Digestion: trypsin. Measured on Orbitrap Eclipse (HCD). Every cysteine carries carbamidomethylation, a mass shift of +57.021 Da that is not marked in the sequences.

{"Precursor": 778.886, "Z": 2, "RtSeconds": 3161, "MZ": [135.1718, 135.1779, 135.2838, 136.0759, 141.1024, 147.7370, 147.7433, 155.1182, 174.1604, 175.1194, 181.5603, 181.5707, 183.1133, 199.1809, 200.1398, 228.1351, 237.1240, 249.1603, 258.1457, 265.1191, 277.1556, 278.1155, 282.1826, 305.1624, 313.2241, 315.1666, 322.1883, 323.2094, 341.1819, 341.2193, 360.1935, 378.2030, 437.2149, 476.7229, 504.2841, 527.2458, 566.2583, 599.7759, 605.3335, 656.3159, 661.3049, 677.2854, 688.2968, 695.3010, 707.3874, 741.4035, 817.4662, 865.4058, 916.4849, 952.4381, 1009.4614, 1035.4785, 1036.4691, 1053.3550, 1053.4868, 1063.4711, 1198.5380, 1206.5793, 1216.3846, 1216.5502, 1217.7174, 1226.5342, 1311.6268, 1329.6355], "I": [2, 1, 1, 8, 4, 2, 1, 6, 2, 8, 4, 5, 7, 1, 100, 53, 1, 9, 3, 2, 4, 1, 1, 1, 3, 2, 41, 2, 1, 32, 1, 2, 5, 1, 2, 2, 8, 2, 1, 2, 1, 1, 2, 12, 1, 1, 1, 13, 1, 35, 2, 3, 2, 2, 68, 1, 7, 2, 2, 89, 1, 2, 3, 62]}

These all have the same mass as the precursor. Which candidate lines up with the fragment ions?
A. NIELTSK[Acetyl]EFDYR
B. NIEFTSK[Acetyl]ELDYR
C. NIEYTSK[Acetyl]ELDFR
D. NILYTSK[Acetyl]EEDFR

Candidate D: NILYTSK[Acetyl]EEDFR. Matched b and y ions stand at 3 for A, 3 for B, 5 for C and 16 for D.

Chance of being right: 0.99
Peaks accounted for:
175.12 y1
322.19 y2
437.21 y3
566.26 y4
695.30 y5
865.41 y6
952.44 y7
476.72 y7++
1053.49 y8
527.25 y8++
1216.55 y9
1329.64 y10
228.14 b2
341.22 b3
504.28 b4
605.33 b5
305.16 y2-NH3
677.29 y5-H2O
1035.48 y8-H2O
1036.47 y8-NH3
1198.54 y9-H2O
599.78 y9-H2O++
1311.63 y10-H2O
656.32 y10-H2O++
323.21 b3-H2O
200.14 a2
313.22 a3
237.12 int(YT-CO)
249.16 int(LY-CO)
258.15 int(SK[Acetyl])
265.12 int(YT)
277.16 int(LY)
360.19 int(LYT-H2O)
378.20 int(LYT)
136.08 immonium Y